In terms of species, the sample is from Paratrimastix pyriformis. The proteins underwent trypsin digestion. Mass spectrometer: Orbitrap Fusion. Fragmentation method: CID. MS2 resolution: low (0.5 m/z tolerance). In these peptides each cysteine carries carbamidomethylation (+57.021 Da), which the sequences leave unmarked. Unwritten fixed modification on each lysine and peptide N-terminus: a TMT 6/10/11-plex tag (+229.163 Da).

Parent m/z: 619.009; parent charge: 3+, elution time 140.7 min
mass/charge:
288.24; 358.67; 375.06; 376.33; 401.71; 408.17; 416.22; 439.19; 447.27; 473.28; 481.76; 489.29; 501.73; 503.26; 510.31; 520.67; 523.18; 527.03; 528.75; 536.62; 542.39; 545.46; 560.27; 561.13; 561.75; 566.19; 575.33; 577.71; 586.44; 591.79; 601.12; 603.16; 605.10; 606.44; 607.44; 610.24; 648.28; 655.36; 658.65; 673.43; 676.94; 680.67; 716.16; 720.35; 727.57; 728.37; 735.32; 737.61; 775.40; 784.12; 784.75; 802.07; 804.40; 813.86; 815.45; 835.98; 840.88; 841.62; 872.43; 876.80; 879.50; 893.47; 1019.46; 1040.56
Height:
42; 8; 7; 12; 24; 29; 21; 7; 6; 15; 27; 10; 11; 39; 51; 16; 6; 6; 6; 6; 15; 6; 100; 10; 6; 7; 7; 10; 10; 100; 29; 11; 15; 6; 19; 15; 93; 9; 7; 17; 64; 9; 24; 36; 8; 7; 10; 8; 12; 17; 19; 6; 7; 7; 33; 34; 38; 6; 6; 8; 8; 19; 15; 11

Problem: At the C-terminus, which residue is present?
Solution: It is arginine (R).

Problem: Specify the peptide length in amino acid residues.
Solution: Its length is 15 residues.

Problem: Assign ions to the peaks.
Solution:
- 288.24: y2
- 416.22: y3
- 447.27: y8(2+)
- 481.76: b7(2+)
- 503.26: y4
- 510.31: b8(2+)
- 520.67: y9(2+)
- 560.27: y5
- 561.13: y5 M+1
- 575.33: a4
- 591.79: b9(2+)
- 603.16: b4
- 648.28: b10(2+)
- 655.36: y6-H2O
- 673.43: y6
- 676.94: b11(2+)
- 720.35: b12(2+)
- 775.40: b13-H2O(2+)
- 815.45: b6
- 840.88: b14(2+)
- 893.47: y8
- 1019.46: b8
- 1040.56: y9

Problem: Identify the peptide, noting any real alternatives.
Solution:
  AACALVFGYLGSQLR, 0.99